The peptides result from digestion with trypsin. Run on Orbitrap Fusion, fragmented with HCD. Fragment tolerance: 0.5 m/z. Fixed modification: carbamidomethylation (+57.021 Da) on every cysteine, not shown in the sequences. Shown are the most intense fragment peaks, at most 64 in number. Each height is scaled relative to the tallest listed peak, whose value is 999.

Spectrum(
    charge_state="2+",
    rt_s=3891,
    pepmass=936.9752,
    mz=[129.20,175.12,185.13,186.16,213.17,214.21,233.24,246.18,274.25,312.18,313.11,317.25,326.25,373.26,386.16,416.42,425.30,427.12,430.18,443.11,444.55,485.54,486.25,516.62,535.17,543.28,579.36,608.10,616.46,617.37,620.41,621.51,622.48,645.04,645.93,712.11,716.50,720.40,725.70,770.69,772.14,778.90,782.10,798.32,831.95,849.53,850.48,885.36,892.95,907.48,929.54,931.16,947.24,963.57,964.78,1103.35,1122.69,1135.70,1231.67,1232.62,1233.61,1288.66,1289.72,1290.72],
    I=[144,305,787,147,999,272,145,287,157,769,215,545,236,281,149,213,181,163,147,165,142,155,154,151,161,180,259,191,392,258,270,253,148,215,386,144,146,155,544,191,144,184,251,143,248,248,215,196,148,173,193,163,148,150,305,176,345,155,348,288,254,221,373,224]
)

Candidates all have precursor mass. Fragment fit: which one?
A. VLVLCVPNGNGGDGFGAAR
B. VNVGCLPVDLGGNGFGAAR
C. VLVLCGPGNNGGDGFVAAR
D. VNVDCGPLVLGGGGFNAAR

Option C, VLVLCGPGNNGGDGFVAAR. Matched b and y ions per candidate: 8 for A, 5 for B, 14 for C and 6 for D.

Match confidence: 0.99
Marked peaks: 213.17 b2; 185.13 a2; 312.18 b3; 317.25 y3; 616.46 y13 2+; 1231.67 y13; 175.12 y1; 1232.62 y13 isotope; 246.18 y2; 620.41 y6; 849.53 y9; 1288.66 y14; 645.04 y14 2+; 416.42 y4 or y9-H2O 2+; 425.30 b4; 963.57 y10